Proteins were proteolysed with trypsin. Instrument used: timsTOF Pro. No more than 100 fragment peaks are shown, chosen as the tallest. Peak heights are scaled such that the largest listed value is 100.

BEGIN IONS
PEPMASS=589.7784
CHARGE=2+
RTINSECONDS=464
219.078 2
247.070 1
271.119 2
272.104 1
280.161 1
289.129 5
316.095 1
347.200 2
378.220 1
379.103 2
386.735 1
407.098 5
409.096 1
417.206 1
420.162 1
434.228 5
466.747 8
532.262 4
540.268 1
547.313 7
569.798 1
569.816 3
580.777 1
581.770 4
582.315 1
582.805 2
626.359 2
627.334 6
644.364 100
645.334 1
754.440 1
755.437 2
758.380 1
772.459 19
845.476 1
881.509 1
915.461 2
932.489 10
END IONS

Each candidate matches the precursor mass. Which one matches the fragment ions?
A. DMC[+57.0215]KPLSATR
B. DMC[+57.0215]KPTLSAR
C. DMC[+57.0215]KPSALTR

Candidate A, DMC[+57.0215]KPLSATR.

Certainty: high, 99%
Annotated peaks: y3 at 347.200 | y4 at 434.228 | y5 at 547.313 | y6 at 644.364 | y7 at 772.459 | y7²⁺ at 386.735 | y8 at 932.489 | y8²⁺ at 466.747 | y9²⁺ at 532.262 | b2 at 247.070 | b3 at 407.098 | y4-NH3 at 417.206 | y6-H2O at 626.359 | y6-NH3 at 627.334 | y7-H2O at 754.440 | y7-NH3 at 755.437 | y7-NH3²⁺ at 378.220 | y8-NH3 at 915.461 | a2 at 219.078 | a3 at 379.103 | precursor-H2O²⁺ at 580.777 | int(C[+57.0215]K) at 289.129